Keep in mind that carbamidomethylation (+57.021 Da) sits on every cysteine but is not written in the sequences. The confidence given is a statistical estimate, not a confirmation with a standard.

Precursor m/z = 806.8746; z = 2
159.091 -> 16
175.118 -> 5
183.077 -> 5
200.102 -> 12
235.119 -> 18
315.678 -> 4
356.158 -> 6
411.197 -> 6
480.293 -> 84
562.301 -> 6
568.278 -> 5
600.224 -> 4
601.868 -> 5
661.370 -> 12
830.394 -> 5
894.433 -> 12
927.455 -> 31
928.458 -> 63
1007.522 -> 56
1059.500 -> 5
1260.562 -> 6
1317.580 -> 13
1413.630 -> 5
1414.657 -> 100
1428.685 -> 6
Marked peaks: 175.118 y(1); 568.278 y(4); 830.394 y(6); 927.455 y(7); 1413.630 y(12); 200.102 b(2); 183.077 b(2)-NH3
Interpretation: AQPGSNMPYVEYTR
Estimated confidence: 0.90
Formula: C70H105N19O23S
Calculated mass: 1611.7351 Da
Precursor error: -0.3 ppm
Intensity explained: 14%
From protein: Uncharacterized protein LOC113502290 isoform X1 (LOC113502290, A0A7E5WHH4)
Residues the ladder does not order: A1-Q2, P3-M7, Y9-V10, E11-T13

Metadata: The study covers Spodoptera frugiperda and Trichoplusia ni. Recorded for this sample: strain: High Five; material: cells; extract: tryptic peptides, high pH reversed-phase prefractionated; method: MaxQuant Andromeda peak list, HCD FTMS. Protein cleavage by trypsin. Where isotope peaks gave a fragment's charge, it was converted to its singly charged m/z.